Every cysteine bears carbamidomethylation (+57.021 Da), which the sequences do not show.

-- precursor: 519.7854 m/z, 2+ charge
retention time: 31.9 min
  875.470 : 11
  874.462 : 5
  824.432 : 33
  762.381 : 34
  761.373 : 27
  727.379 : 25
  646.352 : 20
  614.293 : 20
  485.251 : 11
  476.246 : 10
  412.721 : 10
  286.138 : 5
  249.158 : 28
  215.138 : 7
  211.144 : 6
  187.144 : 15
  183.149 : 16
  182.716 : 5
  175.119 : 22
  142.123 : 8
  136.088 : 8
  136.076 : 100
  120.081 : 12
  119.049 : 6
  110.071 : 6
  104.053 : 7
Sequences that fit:
#1 ITPLEFYR	almost certain
Mods: none; Formula: C50H75N11O13; Calculated monoisotopic mass: 1037.5546 Da; Error: +1.6 ppm; Explained intensity: 61%; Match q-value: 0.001; Observed mass: 1037.556 Da; Peptide ends: one end was not made by the enzyme
Peak assignments: imm(Y) (136.076), y6 (824.432), y5 (727.379), y1 (175.119), y4 (614.293), PL-CO internal (183.149), a2 (187.144), imm(F) (120.081), y3 (485.251), y6 2+ (412.721), b2 (215.138), PL internal (211.144)

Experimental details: The proteins were cleaved with trypsin. Instrument: Orbitrap Exploris 240; fragmentation: HCD.